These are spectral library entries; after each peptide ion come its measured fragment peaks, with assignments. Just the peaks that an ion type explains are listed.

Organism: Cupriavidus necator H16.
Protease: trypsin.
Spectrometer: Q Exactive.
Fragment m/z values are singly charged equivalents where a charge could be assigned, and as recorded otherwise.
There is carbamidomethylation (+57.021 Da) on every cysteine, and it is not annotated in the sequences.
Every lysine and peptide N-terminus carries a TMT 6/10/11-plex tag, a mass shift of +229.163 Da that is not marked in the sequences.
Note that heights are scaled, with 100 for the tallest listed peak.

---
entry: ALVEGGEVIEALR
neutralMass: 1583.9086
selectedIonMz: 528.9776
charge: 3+
Mz: [102.0559,115.0510,157.1344,158.0932,169.0616,175.1199,185.1294,185.1657,187.0722,201.0880,213.1606,215.1401,230.1713,243.1351,244.0939,271.1764,273.2135,288.2043,301.2087,314.1722,342.2169,359.2414,386.2978,414.2929,470.2737,485.3665,488.2843,513.3615,601.3680,614.4091,642.4038,699.4258,700.4355,728.4510,756.4465,829.4781,857.4941,885.4896,943.5219,984.5572]
I: [68,12,7,15,5,60,5,18,22,7,7,8,34,13,15,18,10,10,44,13,9,45,13,87,7,11,82,83,100,7,49,23,43,5,43,6,24,71,12,9]
assignment: ["imm. E","internal GG","internal AL-CO","y1-NH3","internal EG-H2O","y1","internal AL","internal LV-CO","internal EG","internal EA","internal LV","internal IE-CO","cleaved tag","internal IE","internal EGG","y2-NH3","a1","y2","b1","internal IEA","y3-NH3","y3","a2","b2","y4-H2O","a3","y4","b3","y5","a4","b4","b5","y6","a6","b6","y7","a7","b7","y9","b8"]
ID confidence: 0.99